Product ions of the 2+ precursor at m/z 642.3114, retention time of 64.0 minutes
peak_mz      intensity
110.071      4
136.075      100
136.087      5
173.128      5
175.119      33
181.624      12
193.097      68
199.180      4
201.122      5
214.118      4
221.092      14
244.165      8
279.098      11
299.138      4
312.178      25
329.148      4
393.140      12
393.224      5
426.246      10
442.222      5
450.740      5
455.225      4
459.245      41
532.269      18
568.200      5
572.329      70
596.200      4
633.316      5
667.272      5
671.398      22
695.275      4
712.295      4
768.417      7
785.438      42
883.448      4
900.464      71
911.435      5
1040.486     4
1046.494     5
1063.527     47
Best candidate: GYYDNVLFHR
Probability: 0.99
Mods: none | Theoretical neutral mass: 1282.6095 Da | Mass error: -1.0 ppm | Bond coverage: 8 of 9 | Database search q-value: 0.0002 | Organism: Arabidopsis thaliana | Residues whose order the peaks leave open: G1-Y2
Peak identities: imm(H) at 110.071 | imm(Y) at 136.075 | y1+ at 175.119 | a2+ at 193.097 | internal NV at 214.118 | b2+ at 221.092 | internal YD at 279.098 | y2+ at 312.178 | internal DNV at 329.148 | internal YDN at 393.140 | y6++ at 393.224 | y3-NH3+ at 442.222 | y7++ at 450.740 | y3+ at 459.245 | y8++ at 532.269 | y4+ at 572.329 | b5-NH3+ at 596.200 | y5+ at 671.398 | b6+ at 712.295 | y6-NH3+ at 768.417 | y6+ at 785.438 | y7-NH3+ at 883.448 | y7+ at 900.464 | y8-NH3+ at 1046.494 | y8+ at 1063.527

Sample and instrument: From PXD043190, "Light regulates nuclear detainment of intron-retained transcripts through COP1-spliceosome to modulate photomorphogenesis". Organism: Arabidopsis thaliana. Sample details: genotype: DCS3 overexpression (HA tag); treatment: immunoprecipitation bait DCS3 (HA tag). Digestion was done with trypsin. The instrument in this experiment was Orbitrap Fusion; ions were fragmented by HCD.